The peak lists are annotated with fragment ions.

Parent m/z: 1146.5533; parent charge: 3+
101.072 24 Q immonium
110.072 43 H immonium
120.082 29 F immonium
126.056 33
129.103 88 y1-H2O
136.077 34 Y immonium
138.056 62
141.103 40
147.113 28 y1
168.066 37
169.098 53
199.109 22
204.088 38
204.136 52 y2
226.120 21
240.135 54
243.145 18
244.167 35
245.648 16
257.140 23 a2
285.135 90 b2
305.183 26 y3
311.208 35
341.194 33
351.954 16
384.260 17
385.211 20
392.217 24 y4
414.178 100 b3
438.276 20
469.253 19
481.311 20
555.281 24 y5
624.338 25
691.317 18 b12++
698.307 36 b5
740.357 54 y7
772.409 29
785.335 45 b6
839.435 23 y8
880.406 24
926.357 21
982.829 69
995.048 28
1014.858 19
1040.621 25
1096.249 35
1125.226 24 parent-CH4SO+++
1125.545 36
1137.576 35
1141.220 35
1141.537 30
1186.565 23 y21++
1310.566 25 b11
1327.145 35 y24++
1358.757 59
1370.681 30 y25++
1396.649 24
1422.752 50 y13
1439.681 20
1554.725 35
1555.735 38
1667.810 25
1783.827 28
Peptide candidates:
1) FHEFHSPALEDADFEN(+0.98)KPM(+15.99)ILLVGQYSTGK, 90%
Elemental formula: C156H229N37O49S | Matched intensity: 43% | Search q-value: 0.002 | Protein match: EH domain-containing protein 4 (EHD4, Q9H223) | Residues: 45-74 | Residues the ladder does not order: F1-H2, F4-H5, P7-L9, E10-D11, D13-K17, P18-L22, G24-Q25

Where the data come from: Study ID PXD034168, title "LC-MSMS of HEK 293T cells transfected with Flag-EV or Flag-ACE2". The material is from Homo sapiens. Anti-FLAG M2 immunoprecipitation from transfected HEK293T lysates, SDS-PAGE, whole-lane excision, in-gel trypsin digestion; Easy-nLC 1000 nanoLC coupled to Q Exactive, searched with Proteome Discoverer 1.4. Digest: trypsin. Instrument = Q Exactive HF; fragmentation = HCD.